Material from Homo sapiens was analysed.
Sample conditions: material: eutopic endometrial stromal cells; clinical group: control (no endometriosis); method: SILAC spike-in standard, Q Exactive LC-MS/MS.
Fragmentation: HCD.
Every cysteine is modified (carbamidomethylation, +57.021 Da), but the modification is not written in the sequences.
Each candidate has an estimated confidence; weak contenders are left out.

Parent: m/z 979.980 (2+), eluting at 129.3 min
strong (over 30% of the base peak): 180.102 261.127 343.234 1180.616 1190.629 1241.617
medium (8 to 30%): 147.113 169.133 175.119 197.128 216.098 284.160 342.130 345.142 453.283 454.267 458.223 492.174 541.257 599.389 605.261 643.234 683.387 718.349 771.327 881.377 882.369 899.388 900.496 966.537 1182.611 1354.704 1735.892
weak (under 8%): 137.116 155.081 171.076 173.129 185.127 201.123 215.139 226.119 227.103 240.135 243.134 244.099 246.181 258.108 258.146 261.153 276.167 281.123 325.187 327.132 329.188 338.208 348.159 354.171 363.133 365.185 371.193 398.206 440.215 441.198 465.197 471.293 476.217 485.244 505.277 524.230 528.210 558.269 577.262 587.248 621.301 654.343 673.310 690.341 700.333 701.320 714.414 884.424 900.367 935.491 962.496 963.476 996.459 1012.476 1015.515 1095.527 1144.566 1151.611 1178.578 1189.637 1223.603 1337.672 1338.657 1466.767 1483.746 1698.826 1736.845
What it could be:
* LM(ox)SQELPEDWDKQPVK (very strong)
PTMs: oxidation on M2
Intensity explained: 52%
Bond coverage: 14 of 15
From protein: Protein disulfide-isomerase (P4HB, P07237)
Location: 355-370
Order not shown by the fragments: L1-M2
Assignments:
m/z 147.11: y(1)
m/z 197.13: b(2)-64
m/z 246.18: y(2)
m/z 261.13: b(2)
m/z 284.16: b(3)-64
m/z 325.19: int. QPV
m/z 327.13: int. SQE-18
m/z 342.13: int. PED
m/z 343.23: y(3)
m/z 345.14: int. SQE
m/z 348.16: b(3)
m/z 363.13: int. M(ox)SQ
m/z 371.19: int. QEL
m/z 453.28: y(4)-18
m/z 454.27: y(4)-17
m/z 458.22: int. SQEL
m/z 471.29: y(4)
m/z 476.22: b(4)
m/z 492.17: int. M(ox)SQE
m/z 528.21: int. PEDW
m/z 558.27: int. WDKQ
m/z 577.26: a(5)
m/z 587.25: b(5)-18
m/z 599.39: y(5)
m/z 605.26: b(5)
m/z 643.23: int. PEDWD
m/z 654.34: b(6)-64
m/z 700.33: b(6)-18
m/z 701.32: b(6)-17
m/z 714.41: y(6)
m/z 718.35: b(6)
m/z 771.33: int. PEDWDK
m/z 900.50: y(7)
m/z 1015.52: y(8)
m/z 1144.57: y(9)
m/z 1223.60: y(10)-18
m/z 1241.62: y(10)
m/z 1337.67: y(11)-17
m/z 1354.70: y(11)
m/z 1483.75: y(12)
m/z 1698.83: y(14)